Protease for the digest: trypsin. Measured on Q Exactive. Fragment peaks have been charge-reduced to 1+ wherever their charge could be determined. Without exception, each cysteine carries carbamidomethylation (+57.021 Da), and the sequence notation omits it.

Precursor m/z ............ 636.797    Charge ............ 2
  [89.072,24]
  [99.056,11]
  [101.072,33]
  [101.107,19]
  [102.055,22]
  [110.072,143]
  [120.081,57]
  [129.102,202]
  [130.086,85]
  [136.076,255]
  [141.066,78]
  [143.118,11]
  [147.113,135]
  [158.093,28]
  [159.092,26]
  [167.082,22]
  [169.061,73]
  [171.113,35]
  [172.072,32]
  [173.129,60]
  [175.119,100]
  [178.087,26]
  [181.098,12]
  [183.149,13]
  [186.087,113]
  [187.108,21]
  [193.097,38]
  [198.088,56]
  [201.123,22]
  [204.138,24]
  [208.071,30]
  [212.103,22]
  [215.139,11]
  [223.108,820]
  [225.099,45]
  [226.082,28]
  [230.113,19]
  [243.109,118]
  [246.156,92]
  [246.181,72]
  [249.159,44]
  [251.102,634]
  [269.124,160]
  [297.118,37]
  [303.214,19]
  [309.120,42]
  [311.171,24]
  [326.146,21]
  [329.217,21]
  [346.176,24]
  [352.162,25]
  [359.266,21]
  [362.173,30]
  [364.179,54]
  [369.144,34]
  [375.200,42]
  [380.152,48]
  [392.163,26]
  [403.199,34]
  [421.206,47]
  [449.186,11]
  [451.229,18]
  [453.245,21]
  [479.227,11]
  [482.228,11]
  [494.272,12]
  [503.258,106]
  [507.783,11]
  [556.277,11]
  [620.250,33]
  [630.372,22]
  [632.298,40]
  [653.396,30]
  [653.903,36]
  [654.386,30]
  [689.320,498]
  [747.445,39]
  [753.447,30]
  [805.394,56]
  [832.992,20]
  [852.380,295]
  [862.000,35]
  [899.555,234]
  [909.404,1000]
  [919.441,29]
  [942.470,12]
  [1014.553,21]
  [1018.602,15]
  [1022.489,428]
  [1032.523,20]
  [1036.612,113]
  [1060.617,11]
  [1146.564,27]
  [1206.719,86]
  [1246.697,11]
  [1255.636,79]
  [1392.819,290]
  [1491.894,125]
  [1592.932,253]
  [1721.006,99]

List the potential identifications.
SYLGYGEQEAR, 99%

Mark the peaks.
- 175.12: y1
- 246.16: y2
- 375.20: y3
- 503.26: y4
- 632.30: y5
- 689.32: y6
- 852.38: y7
- 909.40: y8
- 1022.49: y9
- 251.10: b2
- 421.21: b4
- 158.09: y1-17
- 346.18: b3-18
- 403.20: b4-18
- 223.11: a2
- 143.12: internal LG-28
- 171.11: internal LG
- 101.07: immonium Q
- 102.06: immonium E
- 136.08: immonium Y

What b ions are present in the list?
b2 and b4.